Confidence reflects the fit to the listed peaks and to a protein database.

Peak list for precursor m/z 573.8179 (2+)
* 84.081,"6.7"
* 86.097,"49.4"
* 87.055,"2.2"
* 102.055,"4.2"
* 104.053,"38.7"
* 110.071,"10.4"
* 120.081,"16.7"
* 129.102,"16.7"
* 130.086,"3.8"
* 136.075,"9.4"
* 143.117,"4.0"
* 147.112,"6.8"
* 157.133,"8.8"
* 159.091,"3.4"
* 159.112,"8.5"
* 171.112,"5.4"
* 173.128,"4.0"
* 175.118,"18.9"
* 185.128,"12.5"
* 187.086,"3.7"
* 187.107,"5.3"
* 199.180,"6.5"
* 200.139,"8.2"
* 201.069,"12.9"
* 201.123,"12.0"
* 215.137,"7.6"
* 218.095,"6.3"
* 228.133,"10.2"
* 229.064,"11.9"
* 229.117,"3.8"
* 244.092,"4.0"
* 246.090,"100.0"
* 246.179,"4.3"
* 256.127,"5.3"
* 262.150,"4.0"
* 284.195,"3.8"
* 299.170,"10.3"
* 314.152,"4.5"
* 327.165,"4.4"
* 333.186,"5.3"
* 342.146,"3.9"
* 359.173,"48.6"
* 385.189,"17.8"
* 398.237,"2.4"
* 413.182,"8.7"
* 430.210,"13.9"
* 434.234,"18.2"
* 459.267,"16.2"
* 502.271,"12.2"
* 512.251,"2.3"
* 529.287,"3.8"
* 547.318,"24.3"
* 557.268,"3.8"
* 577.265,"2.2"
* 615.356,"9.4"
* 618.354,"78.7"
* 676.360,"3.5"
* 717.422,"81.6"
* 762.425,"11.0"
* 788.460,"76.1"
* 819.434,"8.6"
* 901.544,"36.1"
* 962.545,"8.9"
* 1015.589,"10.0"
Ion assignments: y1 (175.118), y2 (262.150), y3 (333.186), y4 (434.234), y5 (547.318), y6 (618.354), y7 (717.422), y8 (788.460), y9 (901.544), y10 (1015.589), b2 (246.090), b3 (359.173), b4 (430.210), b2-NH3 (229.064), b3-NH3 (342.146), b4-NH3 (413.182), b5-NH3 (512.251), a2 (218.095), AV-CO internal (143.117), LA-CO internal (157.133), AV internal (171.112), LA internal (185.128), NL-CO internal (200.139), LT internal (215.137), NL internal (228.133), LAV internal (284.195), NLA internal (299.170), NLAV internal (398.237), L/I immonium (86.097), N immonium (87.055), M immonium (104.053)
Candidates:
#1 MNLAVALTASR, 99%
Formula: C48H87N15O15S; Backbone bonds with an ion: 10 of 10; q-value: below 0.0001

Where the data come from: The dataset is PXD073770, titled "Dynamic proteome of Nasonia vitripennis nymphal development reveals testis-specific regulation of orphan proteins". The biological source of the sample is Nasonia vitripennis. Digestion of the proteins employed trypsin. Instrument for these spectra: Q Exactive HF.